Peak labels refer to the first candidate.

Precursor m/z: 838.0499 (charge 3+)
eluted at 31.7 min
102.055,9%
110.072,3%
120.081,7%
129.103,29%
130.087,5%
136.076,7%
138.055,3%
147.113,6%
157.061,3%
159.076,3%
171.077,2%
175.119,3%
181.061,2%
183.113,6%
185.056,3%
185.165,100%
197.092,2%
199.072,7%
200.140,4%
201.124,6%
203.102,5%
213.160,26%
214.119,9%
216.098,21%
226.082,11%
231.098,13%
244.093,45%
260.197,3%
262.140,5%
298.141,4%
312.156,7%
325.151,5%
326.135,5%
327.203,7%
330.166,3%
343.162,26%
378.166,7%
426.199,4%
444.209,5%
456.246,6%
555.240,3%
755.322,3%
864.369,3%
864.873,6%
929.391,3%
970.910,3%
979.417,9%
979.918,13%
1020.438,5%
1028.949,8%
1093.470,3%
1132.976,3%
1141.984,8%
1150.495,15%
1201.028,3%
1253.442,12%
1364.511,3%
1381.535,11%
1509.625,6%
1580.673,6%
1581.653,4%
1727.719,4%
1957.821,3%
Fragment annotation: 147.113: y1+ +K; 262.140: y2+ +D; 1727.719: y15+; 864.369: y15++; 1028.949: y18++ +DTL; 1150.495: y21++ +ADG; 213.160: b2+ +VI; 456.246: b5+ +ADG; 129.103: y1-H2O+; 130.087: y1-NH3+; 1020.438: y18-NH3++; 1141.984: y21-NH3++; 185.165: a2+; 244.093: internal-ADG; 312.156: internal-DTL-H2O; 330.166: internal-DTL; 444.209: internal-DTLN; 102.055: E immonium; 120.081: F immonium; 864.873: y15++ M+1
Best match: VIADGDTLNFEDDTIQSP[+15.9949]DTSDK [30%]; something else [70%]
Measured neutral mass: 2511.128 Da

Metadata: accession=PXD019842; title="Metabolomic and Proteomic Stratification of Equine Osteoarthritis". The material is from Equus caballus. Experimental condition: material: synovial fluid; extract: native (no depletion). The digesting enzyme was trypsin. MS instrument: Q Exactive.